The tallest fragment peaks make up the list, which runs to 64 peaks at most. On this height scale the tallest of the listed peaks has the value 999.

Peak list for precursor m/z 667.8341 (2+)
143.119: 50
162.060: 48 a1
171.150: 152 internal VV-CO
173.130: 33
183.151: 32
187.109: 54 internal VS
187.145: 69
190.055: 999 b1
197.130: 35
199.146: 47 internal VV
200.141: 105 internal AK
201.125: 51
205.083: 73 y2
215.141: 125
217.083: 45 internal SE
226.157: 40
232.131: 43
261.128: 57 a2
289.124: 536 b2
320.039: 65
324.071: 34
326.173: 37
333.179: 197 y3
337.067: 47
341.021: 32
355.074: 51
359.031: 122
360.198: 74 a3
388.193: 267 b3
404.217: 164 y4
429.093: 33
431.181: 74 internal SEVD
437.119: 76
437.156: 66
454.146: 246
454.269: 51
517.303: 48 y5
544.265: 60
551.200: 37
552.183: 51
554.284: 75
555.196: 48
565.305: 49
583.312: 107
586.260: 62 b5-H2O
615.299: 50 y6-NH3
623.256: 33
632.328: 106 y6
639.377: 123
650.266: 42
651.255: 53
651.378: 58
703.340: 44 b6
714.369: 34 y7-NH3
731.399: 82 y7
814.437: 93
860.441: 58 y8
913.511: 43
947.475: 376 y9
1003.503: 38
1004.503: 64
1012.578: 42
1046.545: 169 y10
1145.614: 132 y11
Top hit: [Acetyl]-M[Oxidation]VVSEVDIAKAD (prob. 0.99)
Calculated monoisotopic mass: 1333.6435 Da; Mass error: +7.6 ppm; Intensity explained: 63%; Bond coverage: 10 of 11; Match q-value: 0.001; Protein match: Interferon-induced GTP-binding protein Mx1 (MX1, P20591); Protein's organism: Homo sapiens; Precursor neutral mass: 1333.654 Da

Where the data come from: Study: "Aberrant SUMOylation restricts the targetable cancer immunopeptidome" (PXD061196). The sample analysed here came from Homo sapiens. Sample details: strain: Karpas-1106P; material: cells (cell line); health: primary mediastinal large B-cell lymphoma; extract: HLA class-I bound peptides (W6/32 immunopurification). Digestion protocol: none (no protease). Run on Q Exactive, fragmented with HCD.